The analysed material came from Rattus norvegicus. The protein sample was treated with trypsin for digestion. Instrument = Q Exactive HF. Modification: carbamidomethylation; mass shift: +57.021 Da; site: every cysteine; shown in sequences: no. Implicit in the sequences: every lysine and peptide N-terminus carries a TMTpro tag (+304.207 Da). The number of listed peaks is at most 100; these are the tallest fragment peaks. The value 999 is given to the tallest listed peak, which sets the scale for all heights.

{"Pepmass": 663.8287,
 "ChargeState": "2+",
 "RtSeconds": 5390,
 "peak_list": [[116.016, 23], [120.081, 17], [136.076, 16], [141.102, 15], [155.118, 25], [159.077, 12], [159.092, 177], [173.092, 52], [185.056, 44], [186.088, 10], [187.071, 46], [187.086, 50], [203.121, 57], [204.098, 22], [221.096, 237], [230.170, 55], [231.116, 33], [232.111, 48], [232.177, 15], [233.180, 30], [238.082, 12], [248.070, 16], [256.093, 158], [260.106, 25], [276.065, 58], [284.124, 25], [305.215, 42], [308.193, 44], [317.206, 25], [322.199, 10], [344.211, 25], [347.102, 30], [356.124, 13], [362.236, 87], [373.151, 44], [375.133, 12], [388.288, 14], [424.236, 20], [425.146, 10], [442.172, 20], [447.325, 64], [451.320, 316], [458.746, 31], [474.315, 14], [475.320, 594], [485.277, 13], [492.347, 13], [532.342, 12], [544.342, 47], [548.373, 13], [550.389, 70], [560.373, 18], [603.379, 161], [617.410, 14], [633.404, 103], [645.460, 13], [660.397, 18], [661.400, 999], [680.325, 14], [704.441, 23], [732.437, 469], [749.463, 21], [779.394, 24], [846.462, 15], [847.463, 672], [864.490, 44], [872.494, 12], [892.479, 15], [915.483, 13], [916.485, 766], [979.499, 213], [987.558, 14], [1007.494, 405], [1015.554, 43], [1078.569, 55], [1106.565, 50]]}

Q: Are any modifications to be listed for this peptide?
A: No, nothing to report.

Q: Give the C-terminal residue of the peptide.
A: That is alanine (A).

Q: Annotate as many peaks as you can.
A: 221.10 [y2 +MA], 362.24 [b1 +G], 475.32 [b2 +L], 661.40 [b3 +W], 732.44 [b4 +A], 847.46 [b5 +D], 1007.49 [b6 +C], 1106.57 [b7 +V], 447.33 [a2], 633.40 [a3], 704.44 [a4], 979.50 [a6], 1078.57 [a7], 159.08 [internal AD-CO], 187.07 [internal AD], 203.12 [internal VM-CO], 231.12 [internal VM], 232.11 [internal CV-CO], 248.07 [internal DC-CO], 260.11 [internal CV], 276.07 [internal DC], 347.10 [internal ADC], 373.15 [internal WAD], 375.13 [internal DCV], 159.09 [imm. W], 305.22 [whole tag]

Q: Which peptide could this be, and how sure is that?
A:
1. GLWADCVMA (confidence 0.99)

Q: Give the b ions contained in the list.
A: b1, b2, b3, b4, b5, b6 and b7.

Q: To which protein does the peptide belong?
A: Claudin-11 (Cldn11, Q99P82), residues 51 to 59; the same sequence is also encoded elsewhere (other genes: 1).

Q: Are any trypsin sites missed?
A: No missed cleavages.

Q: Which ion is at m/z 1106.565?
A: The identity of the m/z 1106.565 peak is b7: the first 7 residues (GLWADCV), charge 1+.